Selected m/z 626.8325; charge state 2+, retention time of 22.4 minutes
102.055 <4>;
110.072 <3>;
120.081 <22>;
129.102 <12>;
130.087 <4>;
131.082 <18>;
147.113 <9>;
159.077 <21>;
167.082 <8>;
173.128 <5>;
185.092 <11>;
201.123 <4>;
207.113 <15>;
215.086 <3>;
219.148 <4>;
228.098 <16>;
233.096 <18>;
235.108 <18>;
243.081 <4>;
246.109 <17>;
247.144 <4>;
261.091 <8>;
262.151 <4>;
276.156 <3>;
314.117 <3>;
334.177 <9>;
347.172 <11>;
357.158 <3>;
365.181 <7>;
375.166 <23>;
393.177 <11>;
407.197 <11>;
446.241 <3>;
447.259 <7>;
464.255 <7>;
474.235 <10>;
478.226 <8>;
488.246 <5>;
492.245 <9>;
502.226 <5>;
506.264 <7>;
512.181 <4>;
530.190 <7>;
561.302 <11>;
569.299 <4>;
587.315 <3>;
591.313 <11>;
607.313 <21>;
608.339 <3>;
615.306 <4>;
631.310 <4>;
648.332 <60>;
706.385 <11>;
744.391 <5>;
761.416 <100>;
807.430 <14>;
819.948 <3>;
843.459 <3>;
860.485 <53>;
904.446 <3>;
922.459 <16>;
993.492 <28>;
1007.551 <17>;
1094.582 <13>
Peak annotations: 147.11 [y(1)], 447.26 [y(4)], 561.30 [y(5)], 648.33 [y(6)], 761.42 [y(7)], 860.49 [y(8)], 1007.55 [y(9)], 1094.58 [y(10)], 159.08 [b(2)], 246.11 [b(3)], 393.18 [b(4)], 492.25 [b(5)], 129.10 [y(1)-H2O], 130.09 [y(1)-NH3], 631.31 [y(6)-NH3], 744.39 [y(7)-NH3], 843.46 [y(8)-NH3], 228.10 [b(3)-H2O], 375.17 [b(4)-H2O], 474.24 [b(5)-H2O], 587.32 [b(6)-H2O], 131.08 [a(2)], 365.18 [a(4)], 173.13 [IS-CO internal], 201.12 [IS internal], 207.11 [SF-CO internal], 219.15 [FV-CO internal], 235.11 [SF internal], 247.14 [FV internal], 334.18 [SFV internal], 120.08 [imm F]
Ranked matches:
#1 SASFVISNSNVK, 0.99
Modifications: none
Molecular formula: C54H89N15O19
Mass error: +3.6 ppm
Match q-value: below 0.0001
From protein: Probable GTP-binding protein EngB (engB, F0RDS3)
Order not fixed by the main ion series: S1-A2, S9-V11
Probable co-eluting peptide: EMADTVTVMEK/2 at m/z 627.29, with 261.09 [b(2)], 276.16 [y(2)], 407.20 [y(3)], 506.26 [y(4)], 607.31 [y(5)], 706.39 [y(6)], 807.43 [y(7)], 922.46 [y(8)], 993.49 [y(9)]

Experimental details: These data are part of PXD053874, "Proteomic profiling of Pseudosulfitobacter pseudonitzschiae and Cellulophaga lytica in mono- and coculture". The study's record names Cellulophaga lytica and Pseudosulfitobacter pseudonitzschiae. Recorded for this sample: material: cells from agar colonies; medium: RMAR agar (1.2% agar). Digestion was done with trypsin. These are HCD spectra acquired on Orbitrap Exploris 480.